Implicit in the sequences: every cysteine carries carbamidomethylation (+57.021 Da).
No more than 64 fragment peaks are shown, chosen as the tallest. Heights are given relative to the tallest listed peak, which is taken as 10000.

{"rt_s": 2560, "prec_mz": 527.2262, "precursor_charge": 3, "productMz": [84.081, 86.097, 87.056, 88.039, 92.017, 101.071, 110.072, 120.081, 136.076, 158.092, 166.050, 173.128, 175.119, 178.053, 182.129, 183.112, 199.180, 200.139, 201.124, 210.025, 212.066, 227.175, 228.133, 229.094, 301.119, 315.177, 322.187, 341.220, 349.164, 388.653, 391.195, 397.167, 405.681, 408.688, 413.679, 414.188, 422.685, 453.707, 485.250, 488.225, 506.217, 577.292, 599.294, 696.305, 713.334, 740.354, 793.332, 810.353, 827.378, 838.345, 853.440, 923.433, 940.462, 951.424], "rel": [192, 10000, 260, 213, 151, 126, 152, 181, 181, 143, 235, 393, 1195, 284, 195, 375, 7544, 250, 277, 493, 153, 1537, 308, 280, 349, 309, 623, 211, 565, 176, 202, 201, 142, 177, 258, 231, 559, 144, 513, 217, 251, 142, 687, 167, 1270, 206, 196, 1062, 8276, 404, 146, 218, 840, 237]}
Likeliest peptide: no confident match
Neutral mass: 1578.657 Da

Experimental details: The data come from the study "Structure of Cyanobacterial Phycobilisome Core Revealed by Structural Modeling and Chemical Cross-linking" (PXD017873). The sample derives from Synechocystis sp. PCC 6803 substr. GT-S. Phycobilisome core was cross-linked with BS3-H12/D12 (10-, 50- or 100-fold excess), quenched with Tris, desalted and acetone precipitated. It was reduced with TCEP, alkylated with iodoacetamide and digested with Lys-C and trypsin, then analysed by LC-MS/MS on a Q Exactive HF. Sample details: treatment: BS3 chemical cross-linking. The sample was digested using trypsin. The measurements were made on Q Exactive HF.